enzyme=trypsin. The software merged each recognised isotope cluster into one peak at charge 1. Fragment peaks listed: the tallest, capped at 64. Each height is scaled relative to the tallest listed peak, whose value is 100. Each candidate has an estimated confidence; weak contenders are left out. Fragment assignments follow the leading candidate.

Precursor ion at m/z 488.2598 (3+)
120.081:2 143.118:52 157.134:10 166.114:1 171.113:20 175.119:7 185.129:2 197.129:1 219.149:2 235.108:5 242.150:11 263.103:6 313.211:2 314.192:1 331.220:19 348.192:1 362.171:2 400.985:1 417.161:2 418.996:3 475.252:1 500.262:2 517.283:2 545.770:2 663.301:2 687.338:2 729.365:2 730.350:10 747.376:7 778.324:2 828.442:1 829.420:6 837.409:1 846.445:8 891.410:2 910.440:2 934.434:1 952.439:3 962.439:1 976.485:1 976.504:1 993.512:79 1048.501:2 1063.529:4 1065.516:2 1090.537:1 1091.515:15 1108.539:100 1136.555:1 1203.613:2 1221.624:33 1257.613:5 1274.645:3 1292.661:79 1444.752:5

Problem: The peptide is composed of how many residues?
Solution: Number of residues: 13.

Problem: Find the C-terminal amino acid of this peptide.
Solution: The residue is arginine (R).

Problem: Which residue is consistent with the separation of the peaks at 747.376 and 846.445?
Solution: Observed difference: 99.069. Matching residue: valine (V). Residue mass: 99.068.

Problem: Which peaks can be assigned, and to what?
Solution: 175.119 [y1], 331.220 [y2], 166.114 [y2++], 517.283 [y4], 747.376 [y6], 846.445 [y7], 993.512 [y8], 1108.539 [y9], 1221.624 [y10], 1292.661 [y11], 171.113 [b2], 242.150 [b3], 313.211 [y2-H2O], 314.192 [y2-NH3], 500.262 [y4-NH3], 729.365 [y6-H2O], 730.350 [y6-NH3], 829.420 [y7-NH3], 976.485 [y8-NH3], 1090.537 [y9-H2O], 1091.515 [y9-NH3], 545.770 [y9-H2O++], 1203.613 [y10-H2O], 1274.645 [y11-H2O], 143.118 [a2], 157.134 [int(IA-CO)], 185.129 [int(IA)], 235.108 [int(N(deam)F-CO)], 263.103 [int(N(deam)F)], 348.192 [int(FVT)], 362.171 [int(N(deam)FV)], 417.161 [int(TEAD)], 475.252 [int(IN(deam)FV)], 120.081 [F immonium]

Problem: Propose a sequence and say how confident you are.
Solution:
1. GIAIN(deam)FVTEADRR (99%)

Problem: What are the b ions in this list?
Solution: b2 and b3.